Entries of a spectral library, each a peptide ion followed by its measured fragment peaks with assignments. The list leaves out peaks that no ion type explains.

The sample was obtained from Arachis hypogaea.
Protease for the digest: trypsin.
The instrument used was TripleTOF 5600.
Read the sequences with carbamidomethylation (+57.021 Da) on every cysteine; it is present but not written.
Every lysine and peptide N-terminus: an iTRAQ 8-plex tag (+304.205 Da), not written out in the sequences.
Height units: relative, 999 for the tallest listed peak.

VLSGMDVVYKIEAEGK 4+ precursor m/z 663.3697
404.280: 999 = b1
451.318: 914 = y1
508.347: 163 = y2
517.356: 606 = b2
604.397: 162 = b3
637.383: 215 = y3
661.419: 563 = b4
691.401: 161 = y4-NH3
695.435: 254 = int. VYK
708.429: 239 = y4
764.466: 154 = y8-H2O 2+
773.455: 273 = y8 2+
837.464: 291 = y5
838.493: 332 = int. YKIE
907.481: 489 = b6
932.524: 134 = y6-H2O
950.547: 161 = y6
1006.548: 567 = b7
1105.618: 127 = b8
1382.834: 316 = y7
P(correct): 99%

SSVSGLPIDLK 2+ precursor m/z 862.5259
326.168: 217 = int. PID
392.246: 442 = b1
445.284: 95 = y5 2+
451.316: 637 = y1
461.259: 235 = b2-H2O
479.275: 294 = b2
550.354: 145 = a3
560.329: 264 = b3-H2O
564.412: 695 = y2
578.336: 406 = b3
665.382: 217 = b4
679.437: 231 = y3
722.397: 538 = b5
792.513: 101 = y4
817.456: 119 = b6-H2O
835.469: 999 = b6
853.504: 203 = p-H2O 2+
889.568: 611 = y5
1002.648: 133 = y6
1059.652: 263 = y7
1146.691: 361 = y8
1160.651: 290 = b9
1245.751: 175 = y9
1273.743: 100 = b10
1332.802: 264 = y10
P(correct): 99%

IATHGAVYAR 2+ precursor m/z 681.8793
136.077: 218 = Y immonium
175.119: 442 = y1
305.212: 152 = intact tag
409.218: 224 = y3
418.303: 999 = b1
489.329: 466 = b2
579.321: 194 = y5
590.376: 201 = b3
636.355: 152 = y6
672.879: 363 = p-H2O 2+
756.371: 194 = y7-NH3
773.406: 394 = y7
855.503: 194 = b6
874.457: 315 = y8
945.503: 823 = y9
1188.677: 121 = b9
P(correct): 99%

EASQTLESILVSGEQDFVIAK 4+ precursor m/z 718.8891
434.259: 419 = b1
451.322: 999 = y1
505.298: 123 = b2
522.346: 447 = y2
574.306: 179 = b3-H2O
592.336: 171 = b3
635.433: 245 = y3
702.383: 95 = b4-H2O
734.516: 85 = y4
803.411: 313 = b5-H2O
821.426: 380 = b5
881.586: 127 = y5
916.510: 160 = b6-H2O
934.516: 128 = b6
961.531: 127 = y15-NH3 2+
1063.569: 123 = b7
1132.563: 353 = b8-H2O
1132.600: 181 = y18-NH3 2+
1245.675: 114 = b9-H2O
1263.677: 94 = b9
P(correct): 99%